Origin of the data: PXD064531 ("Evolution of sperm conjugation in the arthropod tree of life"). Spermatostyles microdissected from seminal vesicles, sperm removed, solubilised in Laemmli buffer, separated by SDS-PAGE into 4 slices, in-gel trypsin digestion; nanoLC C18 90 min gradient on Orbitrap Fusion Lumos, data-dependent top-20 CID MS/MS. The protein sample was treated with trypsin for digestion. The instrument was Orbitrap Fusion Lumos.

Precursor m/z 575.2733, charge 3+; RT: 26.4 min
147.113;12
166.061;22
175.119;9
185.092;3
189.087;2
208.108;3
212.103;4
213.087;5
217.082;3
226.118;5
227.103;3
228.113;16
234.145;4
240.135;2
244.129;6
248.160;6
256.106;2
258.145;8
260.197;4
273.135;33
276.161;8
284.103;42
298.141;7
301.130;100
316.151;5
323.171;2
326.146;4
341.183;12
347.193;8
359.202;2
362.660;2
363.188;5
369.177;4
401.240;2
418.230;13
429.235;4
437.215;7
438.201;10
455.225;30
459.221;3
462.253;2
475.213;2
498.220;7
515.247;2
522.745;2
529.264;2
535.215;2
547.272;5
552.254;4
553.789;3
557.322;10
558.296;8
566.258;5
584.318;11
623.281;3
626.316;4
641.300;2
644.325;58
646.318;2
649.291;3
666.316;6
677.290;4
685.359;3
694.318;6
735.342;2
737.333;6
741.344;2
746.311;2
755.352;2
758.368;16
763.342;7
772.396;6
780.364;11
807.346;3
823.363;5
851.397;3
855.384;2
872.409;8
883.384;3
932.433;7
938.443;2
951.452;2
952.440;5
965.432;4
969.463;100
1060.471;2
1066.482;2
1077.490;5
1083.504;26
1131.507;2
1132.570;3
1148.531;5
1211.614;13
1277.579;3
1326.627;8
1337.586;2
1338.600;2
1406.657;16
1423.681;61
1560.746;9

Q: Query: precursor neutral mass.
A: The calculation (m/z − 1.00728) × 3 returns 1722.798 Da.

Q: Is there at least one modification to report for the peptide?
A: No reportable modification.

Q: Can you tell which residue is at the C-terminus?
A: K, that is, lysine.

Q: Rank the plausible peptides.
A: YHPDKNPNNPEAAEK
Confidence in the match: 0.99

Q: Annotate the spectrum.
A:
147.11  y1
347.19  y3
418.23  y4
547.27  y5
644.33  y6
758.37  y7
872.41  y8
969.46  y9
1083.50  y10
1326.63  y12
1423.68  y13
1560.75  y14
301.13  b2
641.30  b5
755.35  b6
258.15  y2-H2O
529.26  y5-H2O
626.32  y6-H2O
741.34  y7-NH3
855.38  y8-NH3
951.45  y9-H2O
952.44  y9-NH3
1066.48  y10-NH3
1406.66  y13-NH3
737.33  b6-H2O
475.21  b8-NH3++
273.14  a2
185.09  PD-CO internal
212.10  NP internal
213.09  PD internal
227.10  PE internal
244.13  DK internal
298.14  PEA internal
326.15  NPN internal
341.18  PDK internal
369.18  PEAA internal
455.23  PDKN internal
498.22  PEAAE internal
623.28  PNNPEA internal
666.32  PDKNPN internal

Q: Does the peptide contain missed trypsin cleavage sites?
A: 1 altogether: after K5.

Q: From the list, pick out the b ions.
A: b2, b5 and b6.

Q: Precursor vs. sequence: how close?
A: Referenced to the computed m/z of 575.2727, the error is +1.1 ppm.

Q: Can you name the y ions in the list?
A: y1, y3, y4, y5, y6, y7, y8, y9, y10, y12, y13 and y14.